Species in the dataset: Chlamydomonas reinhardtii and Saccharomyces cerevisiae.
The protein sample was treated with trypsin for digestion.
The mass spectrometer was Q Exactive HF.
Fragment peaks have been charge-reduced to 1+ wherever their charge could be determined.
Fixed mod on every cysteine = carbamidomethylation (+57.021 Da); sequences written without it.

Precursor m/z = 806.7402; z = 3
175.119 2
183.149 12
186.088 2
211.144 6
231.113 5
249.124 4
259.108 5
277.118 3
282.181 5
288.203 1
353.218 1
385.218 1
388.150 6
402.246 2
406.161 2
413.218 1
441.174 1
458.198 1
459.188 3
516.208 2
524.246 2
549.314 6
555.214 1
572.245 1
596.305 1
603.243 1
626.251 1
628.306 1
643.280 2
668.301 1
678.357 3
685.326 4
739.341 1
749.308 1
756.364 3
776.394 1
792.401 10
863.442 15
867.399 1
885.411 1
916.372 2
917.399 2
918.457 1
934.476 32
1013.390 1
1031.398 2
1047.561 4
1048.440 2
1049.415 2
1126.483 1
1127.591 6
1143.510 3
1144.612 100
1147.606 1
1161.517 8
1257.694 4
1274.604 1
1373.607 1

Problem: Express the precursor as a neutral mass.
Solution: With 1.00728 as the proton mass, (m/z − 1.00728) × 3 = 2417.199 Da.

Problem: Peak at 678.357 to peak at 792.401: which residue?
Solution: The match is asparagine (N): gap 114.044, residue mass 114.043.

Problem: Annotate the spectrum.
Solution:
m/z 175.119: y1
m/z 288.203: y2
m/z 402.246: y3
m/z 549.314: y4
m/z 678.357: y5
m/z 792.401: y6
m/z 863.442: y7
m/z 934.476: y8
m/z 1047.561: y9
m/z 1144.612: y10
m/z 1257.694: y11
m/z 277.118: b2
m/z 406.161: b3
m/z 749.308: b7
m/z 1048.440: b10
m/z 1161.517: b11
m/z 1274.604: b12
m/z 385.218: y3-NH3
m/z 1127.591: y10-NH3
m/z 259.108: b2-H2O
m/z 388.150: b3-H2O
m/z 459.188: b4-H2O
m/z 516.208: b5-H2O
m/z 603.243: b6-H2O
m/z 916.372: b9-H2O
m/z 1031.398: b10-NH3
m/z 1143.510: b11-H2O
m/z 249.124: a2
m/z 183.149: internal LP-CO
m/z 186.088: internal NA
m/z 211.144: internal LP
m/z 282.181: internal PIA
m/z 353.218: internal PIAA
m/z 413.218: internal NANL
m/z 596.305: internal PIAANE

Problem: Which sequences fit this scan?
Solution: EFEAGSQNANLLPIAANEFNLR (confident)

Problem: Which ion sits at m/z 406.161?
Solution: m/z 406.161 corresponds to b3, i.e. the first 3 residues (EFE), charge 1+.

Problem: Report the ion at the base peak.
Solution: The ion y10 gives the peak at m/z 1144.612; it corresponds to the last 10 residues (PIAANEFNLR), charge 1+.